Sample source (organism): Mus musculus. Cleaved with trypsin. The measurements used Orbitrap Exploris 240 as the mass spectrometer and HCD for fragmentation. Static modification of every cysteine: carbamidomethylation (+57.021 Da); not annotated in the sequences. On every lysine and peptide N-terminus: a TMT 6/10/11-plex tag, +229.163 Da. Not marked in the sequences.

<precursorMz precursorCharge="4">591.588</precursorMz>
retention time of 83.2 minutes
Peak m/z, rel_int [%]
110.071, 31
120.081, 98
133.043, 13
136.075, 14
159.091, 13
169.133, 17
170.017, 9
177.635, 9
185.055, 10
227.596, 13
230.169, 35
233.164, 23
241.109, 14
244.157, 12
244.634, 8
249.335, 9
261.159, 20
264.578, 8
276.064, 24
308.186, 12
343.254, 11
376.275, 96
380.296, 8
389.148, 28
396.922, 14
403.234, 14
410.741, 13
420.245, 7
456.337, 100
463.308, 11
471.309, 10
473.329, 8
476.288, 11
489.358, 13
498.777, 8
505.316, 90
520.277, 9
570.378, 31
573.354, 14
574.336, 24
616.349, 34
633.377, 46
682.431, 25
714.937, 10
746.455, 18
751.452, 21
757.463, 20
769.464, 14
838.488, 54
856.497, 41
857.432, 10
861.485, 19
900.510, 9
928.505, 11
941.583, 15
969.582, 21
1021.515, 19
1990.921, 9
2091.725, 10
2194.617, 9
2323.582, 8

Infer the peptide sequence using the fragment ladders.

Precursor m/z 591.588, charge 4+, neutral mass 2362.323 Da.

From a start of water plus a proton (19.018), the y ions read from the C-terminal end:
y1 376.275: +357.257 = K(+229.16)
y2 505.316: +129.041 = E
y3 633.377: +128.061 = Q
y4 746.455: +113.078 = L/I
y5 861.485: +115.030 = D
y6 1021.515: +160.030 = C(+57.02)
Beyond the last y ion, up to the whole peptide (MH+): 1341.82 = a gap (residues unknown)

Reading from the N-terminal end, the b series starts at a proton (1.007):
b1 343.254: +342.247 = L/I with the terminal +229.16
b2 456.337: +113.083 = L/I
b4 682.431: +226.094 = a mass that would fit E + P
b5 769.464: +87.033 = S
b6 856.497: +87.033 = S
b7 969.582: +113.085 = L/I

b 969.582 plus y 1021.515 differs from the neutral mass plus two protons by 373.24 = a gap (residues unknown)

These singly charged ions give only part of the sequence: LL(226.094 Da)SSL(373.24 Da)CDLQEK. Any L could be I.

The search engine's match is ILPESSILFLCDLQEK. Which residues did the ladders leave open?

PE weighs 226.095, for the gap of 226.094.
LFL weighs 373.237, for the gap of 373.24.
The whole peptide comes to 2362.322 Da, against 2362.323 measured.

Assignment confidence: 0.99
Marked peaks:
- imm(F), 120.081
- imm(C(cam)), 133.043
- tag ion, 230.169
- int LF-CO, 233.164
- y2-H2O++, 244.157
- int LF, 261.159
- int CD, 276.064
- y3-H2O++, 308.186
- b1, 343.254
- y1, 376.275
- int LCD, 389.148
- b2, 456.337
- y2, 505.316
- y3-NH3, 616.349
- y3, 633.377
- b4, 682.431
- y4, 746.455
- b5-H2O, 751.452
- b5, 769.464
- b6-H2O, 838.488
- b6, 856.497
- y5, 861.485
- a7, 941.583
- b7, 969.582
- y6, 1021.515